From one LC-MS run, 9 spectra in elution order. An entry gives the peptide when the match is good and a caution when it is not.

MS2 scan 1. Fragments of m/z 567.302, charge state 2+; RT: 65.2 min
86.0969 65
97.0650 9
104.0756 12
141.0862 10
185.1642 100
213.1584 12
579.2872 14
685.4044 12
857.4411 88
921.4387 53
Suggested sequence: VLGDAVM[Oxidation]LSGR
Estimated confidence: about even, 60%
Explained peaks: 185.1642 [a2] | 86.0969 [L/I immonium] | 921.4387 [y9] | 579.2872 [y5] | 213.1584 [b2]

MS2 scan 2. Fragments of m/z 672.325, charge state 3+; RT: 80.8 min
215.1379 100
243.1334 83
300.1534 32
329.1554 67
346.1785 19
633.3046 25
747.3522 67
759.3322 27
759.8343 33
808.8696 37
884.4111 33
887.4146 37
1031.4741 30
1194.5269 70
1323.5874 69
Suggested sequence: LEGVVGHEYFHNWTGNR
Estimated confidence: almost certain, 99%
Explained peaks: 215.1379 [a2] | 243.1334 [b2] | 1194.5269 [y9] | 1323.5874 [y10] | 329.1554 [y3-NH3] | 747.3522 [y6] | 808.8696 [y13^2] | 759.8343 [y12^2 iso1] | 884.4111 [y7] | 300.1534 [b3] | 1031.4741 [y8] | 759.3322 [y12^2] | 633.3046 [y5] | 346.1785 [y3]

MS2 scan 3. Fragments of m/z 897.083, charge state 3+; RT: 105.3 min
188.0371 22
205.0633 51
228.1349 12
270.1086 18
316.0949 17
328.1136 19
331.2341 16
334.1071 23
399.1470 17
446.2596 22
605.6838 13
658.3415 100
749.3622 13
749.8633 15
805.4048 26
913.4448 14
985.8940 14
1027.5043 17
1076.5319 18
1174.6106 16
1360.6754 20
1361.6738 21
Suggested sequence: GM[Oxidation]EGM[Oxidation]VAGVWAAHGEGQALFPDDAIK
Estimated confidence: highly likely, 90%
Explained peaks: 658.3415 [y6] | 205.0633 [b2] | 805.4048 [y7] | 334.1071 [b3] | 446.2596 [y4] | 1361.6738 [y13 iso1] | 1360.6754 [y13] | 328.1136 [internal-PDD] | 270.1086 [b3-CH4SO] | 1076.5319 [y21^2] | 316.0949 [b3-H2O] | 399.1470 [internal-PDDA] | 1174.6106 [y11] | 331.2341 [y3] | 749.8633 [y14^2 iso1] | 913.4448 [y17^2] | 749.3622 [y14^2] | 228.1349 [internal-VAG]

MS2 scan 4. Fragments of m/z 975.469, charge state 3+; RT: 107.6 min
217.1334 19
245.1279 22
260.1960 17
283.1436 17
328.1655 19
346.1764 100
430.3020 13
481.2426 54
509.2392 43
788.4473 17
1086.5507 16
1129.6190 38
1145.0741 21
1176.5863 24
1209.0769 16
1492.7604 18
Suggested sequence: TPFYPM[Oxidation]M[Oxidation]PGHQLAEYNNLESAAAVIK
Estimated confidence: highly likely, 90%
Explained peaks: 346.1764 [b3] | 481.2426 [a4] | 509.2392 [b4] | 1129.6190 [y11] | 245.1279 [internal-PF] | 217.1334 [internal-PF-CO] | 328.1655 [b3-H2O] | 1492.7604 [y14] | 260.1960 [y2] | 788.4473 [y8] | 1086.5507 [y20^2] | 430.3020 [y4]

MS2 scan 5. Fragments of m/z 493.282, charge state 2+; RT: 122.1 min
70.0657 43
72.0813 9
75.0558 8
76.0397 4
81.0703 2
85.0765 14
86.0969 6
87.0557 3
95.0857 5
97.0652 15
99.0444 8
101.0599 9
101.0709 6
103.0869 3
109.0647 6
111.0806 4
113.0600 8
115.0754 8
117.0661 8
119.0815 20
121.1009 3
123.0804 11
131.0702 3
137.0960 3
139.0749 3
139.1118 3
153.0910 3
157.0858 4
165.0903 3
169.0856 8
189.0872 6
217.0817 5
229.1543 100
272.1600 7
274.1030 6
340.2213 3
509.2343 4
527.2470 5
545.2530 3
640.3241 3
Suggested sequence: SEGLTGLVPL
Estimated confidence: highly likely, 90%
Explained peaks: 229.1543 [y2] | 70.0657 [P immonium] | 72.0813 [V immonium] | 272.1600 [internal-GLT] | 274.1030 [b3] | 86.0969 [L/I immonium] | 189.0872 [a2] | 527.2470 [b6-H2O] | 217.0817 [b2] | 545.2530 [b6] | 640.3241 [b7-H2O]

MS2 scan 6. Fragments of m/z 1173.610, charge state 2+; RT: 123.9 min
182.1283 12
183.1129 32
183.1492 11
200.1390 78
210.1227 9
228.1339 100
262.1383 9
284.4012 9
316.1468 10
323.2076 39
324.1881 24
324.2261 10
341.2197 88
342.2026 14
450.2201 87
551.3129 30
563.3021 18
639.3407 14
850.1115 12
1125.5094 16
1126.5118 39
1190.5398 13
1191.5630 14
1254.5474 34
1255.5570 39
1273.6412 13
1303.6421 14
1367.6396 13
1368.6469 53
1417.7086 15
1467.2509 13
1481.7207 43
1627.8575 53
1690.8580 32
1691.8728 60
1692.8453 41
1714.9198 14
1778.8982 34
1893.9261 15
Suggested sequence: QVLLDSPILLESEM[Oxidation]QAISTDK
Estimated confidence: highly likely, 90%
Explained peaks: 228.1339 [b2] | 341.2197 [b3] | 450.2201 [y4] | 200.1390 [a2] | 1691.8728 [y15 iso1] | 323.2076 [b3-H2O] | 1255.5570 [y11 iso1] | 1254.5474 [y11] | 1690.8580 [y15] | 551.3129 [b5-H2O] | 324.1881 [b3-NH3] | 563.3021 [y5] | 1125.5094 [y10] | 1303.6421 [y12-CH4SO] | 639.3407 [b6-NH3] | 342.2026 [internal-LLD] | 1367.6396 [y12] | 324.2261 [internal-PIL] | 262.1383 [y2] | 210.1227 [b2-H2O]

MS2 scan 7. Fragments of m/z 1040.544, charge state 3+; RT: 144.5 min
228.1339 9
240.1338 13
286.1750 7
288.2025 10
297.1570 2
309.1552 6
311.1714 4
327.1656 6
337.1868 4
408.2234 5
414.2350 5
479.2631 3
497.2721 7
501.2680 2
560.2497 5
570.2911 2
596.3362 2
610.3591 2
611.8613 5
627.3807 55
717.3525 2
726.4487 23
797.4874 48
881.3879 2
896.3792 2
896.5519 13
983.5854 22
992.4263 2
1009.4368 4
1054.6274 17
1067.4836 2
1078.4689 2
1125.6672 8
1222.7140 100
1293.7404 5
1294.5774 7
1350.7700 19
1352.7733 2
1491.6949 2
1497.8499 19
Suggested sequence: SVVQSSFGQM[Oxidation]NLQSIFGAPAASVAVPIELR
Estimated confidence: almost certain, 99%
Explained peaks: 1222.7140 [y12] | 627.3807 [y5] | 797.4874 [y7] | 726.4487 [y6] | 983.5854 [y9] | 1350.7700 [y14] | 1497.8499 [y15] | 1054.6274 [y10] | 896.5519 [y8] | 240.1338 [internal-APA] | 288.2025 [y2] | 228.1339 [internal-VQ] | 1125.6672 [y11] | 286.1750 [b3] | 497.2721 [internal-PAASVA] | 327.1656 [internal-PAAS] | 1293.7404 [y13] | 611.8613 [y12^2] | 414.2350 [b4] | 311.1714 [internal-APAA] | 717.3525 [b7-H2O] | 1067.4836 [b10] | 501.2680 [b5] | 610.3591 [y5-NH3] | 1491.6949 [b14-H2O] | 570.2911 [b6-H2O] | 297.1570 [internal-GAPA]

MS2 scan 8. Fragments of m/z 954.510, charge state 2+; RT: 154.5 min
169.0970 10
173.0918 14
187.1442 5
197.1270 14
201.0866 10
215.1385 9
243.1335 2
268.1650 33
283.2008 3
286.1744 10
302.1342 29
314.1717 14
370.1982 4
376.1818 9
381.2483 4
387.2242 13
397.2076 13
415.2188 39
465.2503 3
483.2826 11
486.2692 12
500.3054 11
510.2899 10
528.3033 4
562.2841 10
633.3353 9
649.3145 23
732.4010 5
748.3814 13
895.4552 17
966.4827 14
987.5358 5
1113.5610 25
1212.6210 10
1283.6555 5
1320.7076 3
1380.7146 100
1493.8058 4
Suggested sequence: LTAELPAVFAFVSSVGGDK
Estimated confidence: almost certain, 99%
Explained peaks: 1380.7146 [y14] | 415.2188 [b4] | 268.1650 [b3-H2O] | 302.1342 [y3-NH3] | 1113.5610 [y11] | 649.3145 [y7] | 895.4552 [y9] | 197.1270 [b2-H2O] | 966.4827 [y10] | 314.1717 [internal-AEL] | 173.0918 [internal-TA] | 387.2242 [a4] | 748.3814 [y8] | 397.2076 [b4-H2O] | 486.2692 [internal-PAVFA] | 500.3054 [a5] | 1212.6210 [y12] | 201.0866 [internal-AE] | 169.0970 [internal-PA] | 562.2841 [y6] | 286.1744 [b3] | 510.2899 [b5-H2O] | 633.3353 [y13-H2O^2] | 215.1385 [b2] | 376.1818 [y4] | 187.1442 [a2] | 1283.6555 [y13] | 1493.8058 [y15] | 528.3033 [b5] | 381.2483 [internal-LPAV] | 465.2503 [internal-VFAF] | 243.1335 [internal-EL]

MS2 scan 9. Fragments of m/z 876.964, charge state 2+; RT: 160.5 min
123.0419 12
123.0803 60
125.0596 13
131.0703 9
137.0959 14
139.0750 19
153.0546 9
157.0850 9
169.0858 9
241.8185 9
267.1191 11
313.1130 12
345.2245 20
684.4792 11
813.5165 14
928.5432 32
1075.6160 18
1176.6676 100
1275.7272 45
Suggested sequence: DASGFVTFDELLLGLR
Estimated confidence: highly likely, 90%
Explained peaks: 1176.6676 [y10] | 1275.7272 [y11] | 928.5432 [y8] | 345.2245 [y3] | 1075.6160 [y9] | 813.5165 [y7] | 313.1130 [b4-H2O] | 684.4792 [y6]

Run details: The material is from Chlamydomonas reinhardtii. Conditions of this sample: material: soluble secretome of mating gametes; extract: SDS-PAGE gel slice, tryptic digest. Protease used: trypsin. MS used: Orbitrap Fusion.